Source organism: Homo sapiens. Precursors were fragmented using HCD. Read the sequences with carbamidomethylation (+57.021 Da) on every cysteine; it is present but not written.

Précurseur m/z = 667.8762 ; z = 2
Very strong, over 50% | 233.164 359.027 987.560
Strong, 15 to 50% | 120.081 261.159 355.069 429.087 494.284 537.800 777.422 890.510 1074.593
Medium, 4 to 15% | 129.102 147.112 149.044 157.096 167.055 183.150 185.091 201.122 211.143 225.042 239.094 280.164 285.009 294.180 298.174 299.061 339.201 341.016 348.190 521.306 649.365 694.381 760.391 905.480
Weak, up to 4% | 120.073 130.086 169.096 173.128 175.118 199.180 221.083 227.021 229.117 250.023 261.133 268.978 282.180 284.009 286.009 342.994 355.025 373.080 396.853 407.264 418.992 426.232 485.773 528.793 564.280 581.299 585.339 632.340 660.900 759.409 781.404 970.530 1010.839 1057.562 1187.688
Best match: FLSPLQQNLFK (prob. 0.99)
Mods: none; Molecular formula: C64H99N15O16; Calculated monoisotopic mass: 1333.7394 Da; Error: -1.2 ppm; Bond coverage: 9 of 10; Species: Homo sapiens; Measured neutral mass: 1333.738 Da
Fragment ions: 233.164 [a2], 987.560 [y8], 1074.593 [y9], 494.284 [y8^2+], 261.159 [b2], 120.081 [Imm-F], 777.422 [y6], 537.800 [y9^2+], 890.510 [y7], 649.365 [y5], 760.391 [y6-17], 348.190 [b3], 280.164 [int. LSP-18], 183.150 [int. PL-28], 294.180 [y2], 129.102 [y1-18], 521.306 [y4], 185.091 [int. SP], 211.143 [int. PL], 339.201 [int. PLQ], 147.112 [y1], 157.096 [int. SP-28], 201.122 [int. LS], 298.174 [int. LSP], 632.340 [y5-17], 173.128 [int. LS-28], 528.793 [y9-18^2+], 970.530 [y8-17], 1057.562 [y9-17], 130.086 [y1-17], 581.299 [int. PLQQN], 426.232 [int. SPLQ], 585.339 [y10-18^2+], 407.264 [y3], 485.773 [y8-17^2+]